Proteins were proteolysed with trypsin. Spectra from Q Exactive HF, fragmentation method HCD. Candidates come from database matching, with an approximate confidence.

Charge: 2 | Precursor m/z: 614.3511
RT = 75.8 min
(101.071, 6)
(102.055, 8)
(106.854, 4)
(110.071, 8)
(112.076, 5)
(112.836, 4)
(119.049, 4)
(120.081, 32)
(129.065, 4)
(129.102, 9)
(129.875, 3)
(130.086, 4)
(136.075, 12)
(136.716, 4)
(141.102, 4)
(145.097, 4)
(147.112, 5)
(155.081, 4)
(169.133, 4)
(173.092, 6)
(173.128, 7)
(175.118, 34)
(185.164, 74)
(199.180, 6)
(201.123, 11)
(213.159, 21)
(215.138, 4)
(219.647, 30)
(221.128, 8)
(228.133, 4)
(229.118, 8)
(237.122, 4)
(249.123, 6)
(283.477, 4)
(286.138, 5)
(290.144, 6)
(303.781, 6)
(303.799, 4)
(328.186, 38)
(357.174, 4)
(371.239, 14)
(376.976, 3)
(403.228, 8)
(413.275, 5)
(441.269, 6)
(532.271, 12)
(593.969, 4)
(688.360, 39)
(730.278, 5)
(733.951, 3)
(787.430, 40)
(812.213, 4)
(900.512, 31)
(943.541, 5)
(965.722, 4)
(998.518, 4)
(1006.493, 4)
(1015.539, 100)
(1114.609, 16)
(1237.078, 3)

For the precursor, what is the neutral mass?
1226.688 Da [(m/z − 1.00728) × 2].

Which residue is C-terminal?
Arginine, i.e. R.

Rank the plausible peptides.
  IVDLVK[+27.9949]ELDR | good, 90%

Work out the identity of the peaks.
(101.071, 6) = ?
(102.055, 8) = immonium E
(106.854, 4) = ?
(110.071, 8) = ?
(112.076, 5) = ?
(112.836, 4) = ?
(119.049, 4) = ?
(120.081, 32) = ?
(129.065, 4) = ?
(129.102, 9) = ?
(129.875, 3) = ?
(130.086, 4) = ?
(136.075, 12) = ?
(136.716, 4) = ?
(141.102, 4) = ?
(145.097, 4) = ?
(147.112, 5) = ?
(155.081, 4) = ?
(169.133, 4) = ?
(173.092, 6) = ?
(173.128, 7) = ?
(175.118, 34) = y1
(185.164, 74) = a2
(199.180, 6) = ?
(201.123, 11) = int(DL-CO)
(213.159, 21) = b2
(215.138, 4) = ?
(219.647, 30) = ?
(221.128, 8) = ?
(228.133, 4) = ?
(229.118, 8) = int(DL)
(237.122, 4) = ?
(249.123, 6) = ?
(283.477, 4) = ?
(286.138, 5) = int(K[+27.9949]E)
(290.144, 6) = y2
(303.781, 6) = ?
(303.799, 4) = ?
(328.186, 38) = b3
(357.174, 4) = ?
(371.239, 14) = ?
(376.976, 3) = ?
(403.228, 8) = y3
(413.275, 5) = a4
(441.269, 6) = b4
(532.271, 12) = y4
(593.969, 4) = ?
(688.360, 39) = y5
(730.278, 5) = ?
(733.951, 3) = ?
(787.430, 40) = y6
(812.213, 4) = ?
(900.512, 31) = y7
(943.541, 5) = ?
(965.722, 4) = ?
(998.518, 4) = y8-NH3
(1006.493, 4) = ?
(1015.539, 100) = y8
(1114.609, 16) = y9
(1237.078, 3) = ?

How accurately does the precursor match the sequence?
Compared with the calculated m/z (614.3508), the error amounts to +0.5 ppm.